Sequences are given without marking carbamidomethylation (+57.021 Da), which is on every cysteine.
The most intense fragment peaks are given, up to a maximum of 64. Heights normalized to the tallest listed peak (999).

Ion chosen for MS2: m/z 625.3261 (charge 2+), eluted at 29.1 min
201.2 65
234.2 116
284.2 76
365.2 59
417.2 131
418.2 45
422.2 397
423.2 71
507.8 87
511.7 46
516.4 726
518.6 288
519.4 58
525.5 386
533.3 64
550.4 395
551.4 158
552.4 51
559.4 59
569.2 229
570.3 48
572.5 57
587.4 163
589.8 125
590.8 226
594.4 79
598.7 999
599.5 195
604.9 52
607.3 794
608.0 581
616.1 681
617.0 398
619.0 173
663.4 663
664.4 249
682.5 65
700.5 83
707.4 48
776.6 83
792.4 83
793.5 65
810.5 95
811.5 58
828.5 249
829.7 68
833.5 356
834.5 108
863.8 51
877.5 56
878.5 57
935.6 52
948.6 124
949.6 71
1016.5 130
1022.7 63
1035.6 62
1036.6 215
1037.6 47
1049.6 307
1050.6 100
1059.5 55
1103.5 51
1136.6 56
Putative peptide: LSTDGILQGMSK
Estimated probability: 99%
Modifications: none | Bond coverage: 11 of 11 | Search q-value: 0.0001 | Measured neutral mass: 1248.638 Da | Residues whose order the peaks leave open: none
Marked peaks:
201.2 65 b2
234.2 116 y2
284.2 76 b3-H2O
365.2 59 y3
417.2 131 b4
418.2 45 b4 M+1
422.2 397 y4
423.2 71 y4 M+1
507.8 87 ?
511.7 46 ?
516.4 726 y10-H2O(2+)
518.6 288 ?
519.4 58 ?
525.5 386 y10(2+)
533.3 64 y5-NH3
550.4 395 y5
551.4 158 y5 M+1
552.4 51 ?
559.4 59 a6
569.2 229 y11(2+) or b6-H2O
570.3 48 ?
572.5 57 ?
587.4 163 b6
589.8 125 ?
590.8 226 ?
594.4 79 ?
598.7 999 ?
599.5 195 ?
604.9 52 ?
607.3 794 ?
608.0 581 ?
616.1 681 parent-H2O(2+)
617.0 398 ?
619.0 173 ?
663.4 663 y6
664.4 249 y6 M+1
682.5 65 b7-H2O
700.5 83 b7
707.4 48 ?
776.6 83 y7
792.4 83 ?
793.5 65 ?
810.5 95 b8-H2O
811.5 58 ?
828.5 249 b8
829.7 68 b8 M+1
833.5 356 y8
834.5 108 y8 M+1
863.8 51 ?
877.5 56 ?
878.5 57 ?
935.6 52 ?
948.6 124 y9
949.6 71 y9 M+1
1016.5 130 b10
1022.7 63 ?
1035.6 62 ?
1036.6 215 ?
1037.6 47 ?
1049.6 307 y10
1050.6 100 y10 M+1
1059.5 55 ?
1103.5 51 b11
1136.6 56 y11

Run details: This one is from Eubacterium limosum. Sample details: strain: ATCC 8486; genome: CP019962.1; material: cells; treatment: gamma-butyrobetaine as growth substrate; dose: 50 mM; medium: defined anaerobic low salt medium. Digestion protease: trypsin. Instrument for these spectra: Orbitrap Fusion. Fragment tolerance: 0.5 m/z.